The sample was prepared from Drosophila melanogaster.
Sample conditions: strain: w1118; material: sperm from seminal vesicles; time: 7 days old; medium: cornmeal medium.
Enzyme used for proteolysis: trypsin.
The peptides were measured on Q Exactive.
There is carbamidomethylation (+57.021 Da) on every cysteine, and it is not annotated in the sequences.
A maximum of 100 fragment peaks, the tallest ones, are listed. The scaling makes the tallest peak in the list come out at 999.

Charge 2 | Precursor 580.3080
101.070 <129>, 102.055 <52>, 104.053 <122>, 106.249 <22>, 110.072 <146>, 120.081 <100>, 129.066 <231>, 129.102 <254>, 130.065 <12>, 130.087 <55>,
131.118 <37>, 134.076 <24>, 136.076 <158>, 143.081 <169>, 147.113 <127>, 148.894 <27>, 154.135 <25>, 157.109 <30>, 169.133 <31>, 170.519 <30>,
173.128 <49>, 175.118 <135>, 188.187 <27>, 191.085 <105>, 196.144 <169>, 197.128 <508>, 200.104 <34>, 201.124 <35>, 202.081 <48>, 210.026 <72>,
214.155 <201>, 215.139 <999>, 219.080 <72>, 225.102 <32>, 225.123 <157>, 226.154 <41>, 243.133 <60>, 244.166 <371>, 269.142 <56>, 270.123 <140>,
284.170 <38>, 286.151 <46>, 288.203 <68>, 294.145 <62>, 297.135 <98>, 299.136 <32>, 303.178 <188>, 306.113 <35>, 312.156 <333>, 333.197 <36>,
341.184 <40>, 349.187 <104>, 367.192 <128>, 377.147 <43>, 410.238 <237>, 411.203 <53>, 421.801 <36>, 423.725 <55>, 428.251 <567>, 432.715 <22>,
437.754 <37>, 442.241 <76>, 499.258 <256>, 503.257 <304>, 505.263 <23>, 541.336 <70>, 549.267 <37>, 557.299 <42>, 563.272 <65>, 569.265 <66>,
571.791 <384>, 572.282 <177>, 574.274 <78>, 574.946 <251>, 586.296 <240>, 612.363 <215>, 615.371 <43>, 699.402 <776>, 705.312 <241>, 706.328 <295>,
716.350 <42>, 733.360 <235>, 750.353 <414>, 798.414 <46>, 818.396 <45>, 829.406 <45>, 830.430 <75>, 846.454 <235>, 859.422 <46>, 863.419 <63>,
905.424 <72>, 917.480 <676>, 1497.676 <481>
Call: EISMSALPSPK (90%)
Formula: C50H86N12O17S
Theoretical neutral mass: 1158.5955 Da
Intensity explained: 42%
Bond coverage: 9 of 10
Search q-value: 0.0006
Observed mass: 1158.601 Da
Residues whose order the peaks leave open: E1-I2
Matched peaks:
- a1, 102.055
- immonium M, 104.053
- y1-H2O, 129.102
- y1-NH3, 130.087
- y1, 147.113
- a2, 215.139
- b2-H2O, 225.123
- y2-H2O, 226.154
- b2, 243.133
- y2, 244.166
- internal-SMS, 306.113
- b3-H2O, 312.156
- internal-SMSA, 377.147
- y4-H2O, 410.238
- y4, 428.251
- y5, 541.336
- p-NH3^2, 571.791
- y6, 612.363
- y7, 699.402
- b8, 829.406
- y8, 830.430
- y9, 917.480